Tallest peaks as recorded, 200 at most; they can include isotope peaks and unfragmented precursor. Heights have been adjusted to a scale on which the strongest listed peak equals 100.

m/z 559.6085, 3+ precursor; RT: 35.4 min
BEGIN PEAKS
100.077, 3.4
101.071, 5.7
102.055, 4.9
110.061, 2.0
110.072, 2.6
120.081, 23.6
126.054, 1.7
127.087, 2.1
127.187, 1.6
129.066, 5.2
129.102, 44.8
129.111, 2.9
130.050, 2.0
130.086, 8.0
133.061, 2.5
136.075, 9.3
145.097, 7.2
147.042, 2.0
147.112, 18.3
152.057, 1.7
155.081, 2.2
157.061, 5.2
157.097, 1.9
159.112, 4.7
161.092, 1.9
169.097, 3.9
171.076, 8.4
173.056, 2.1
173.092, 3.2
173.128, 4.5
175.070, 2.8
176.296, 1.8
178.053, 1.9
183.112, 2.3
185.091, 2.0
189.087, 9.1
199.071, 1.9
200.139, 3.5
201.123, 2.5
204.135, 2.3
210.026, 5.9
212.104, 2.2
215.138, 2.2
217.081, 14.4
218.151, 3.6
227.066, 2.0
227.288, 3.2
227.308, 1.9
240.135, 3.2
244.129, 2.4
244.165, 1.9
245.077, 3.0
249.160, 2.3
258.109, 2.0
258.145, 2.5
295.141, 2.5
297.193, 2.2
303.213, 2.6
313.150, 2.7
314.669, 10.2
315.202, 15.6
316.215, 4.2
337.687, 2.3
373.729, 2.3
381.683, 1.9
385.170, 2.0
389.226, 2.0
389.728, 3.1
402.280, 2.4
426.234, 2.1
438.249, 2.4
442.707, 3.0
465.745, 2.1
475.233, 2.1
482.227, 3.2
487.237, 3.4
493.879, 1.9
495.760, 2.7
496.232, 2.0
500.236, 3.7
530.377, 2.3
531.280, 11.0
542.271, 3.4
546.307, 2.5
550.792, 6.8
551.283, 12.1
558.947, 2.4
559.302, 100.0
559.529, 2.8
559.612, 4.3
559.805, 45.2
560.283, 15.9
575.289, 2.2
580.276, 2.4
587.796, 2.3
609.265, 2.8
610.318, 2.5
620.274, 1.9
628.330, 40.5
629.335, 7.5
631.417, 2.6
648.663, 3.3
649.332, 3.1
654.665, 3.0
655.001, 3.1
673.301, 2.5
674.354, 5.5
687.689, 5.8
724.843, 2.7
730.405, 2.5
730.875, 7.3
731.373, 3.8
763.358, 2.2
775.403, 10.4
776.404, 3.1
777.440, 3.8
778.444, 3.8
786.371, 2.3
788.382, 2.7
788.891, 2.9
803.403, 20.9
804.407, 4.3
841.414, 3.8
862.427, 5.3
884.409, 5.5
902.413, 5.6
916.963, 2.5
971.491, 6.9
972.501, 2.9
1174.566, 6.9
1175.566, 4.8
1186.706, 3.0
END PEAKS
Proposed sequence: TDSAKPSQSFPPTGEK
Probability correct: 0.99
PTMs: none
Cleavages seen: 8 of 15
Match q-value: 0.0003
Source protein: Protein piccolo (PCLO, Q9Y6V0)
Species: Homo sapiens
Residues whose order the peaks leave open: S3-K5, P6-Q8, P12-E15
Peaks accounted for: 129.10 y1-H2O, 628.33 y6, 120.08 F immonium, 147.11 y1, 217.08 b2, 531.28 y5, 775.40 y7, 314.67 y6^2, 189.09 a2, 130.09 y1-NH3, 629.34 y6 isotope, 730.88 y14^2, 1174.57 y11, 101.07 Q immonium, 902.41 b9, 884.41 b9-H2O, 862.43 y8, 102.06 E immonium, 1175.57 y11 isotope, 559.61 precursor^3, 731.37 y14^2 isotope, 487.24 y9-NH3^2, 482.23 int(PPTGE), 776.40 y7 isotope, 442.71 b9-H2O^2, 788.38 y15^2, 313.15 int(PSQ), 610.32 y6-H2O, 295.14 int(PSQ-H2O), 258.15 y2-H2O, 587.80 y11^2, 297.19 int(AKP), 385.17 int(PTGE), 199.07 b2-H2O

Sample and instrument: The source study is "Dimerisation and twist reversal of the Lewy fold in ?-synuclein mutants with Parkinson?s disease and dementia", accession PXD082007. Taxon: Homo sapiens. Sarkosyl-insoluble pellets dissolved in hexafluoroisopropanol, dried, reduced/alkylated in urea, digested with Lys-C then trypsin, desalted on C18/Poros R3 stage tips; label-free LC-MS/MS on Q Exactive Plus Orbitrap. The sample: material: brain; extract: sarkosyl-insoluble fraction; method: label-free LC-MS/MS, Q Exactive Plus. Proteins were digested with trypsin. Ion dissociation was performed by HCD.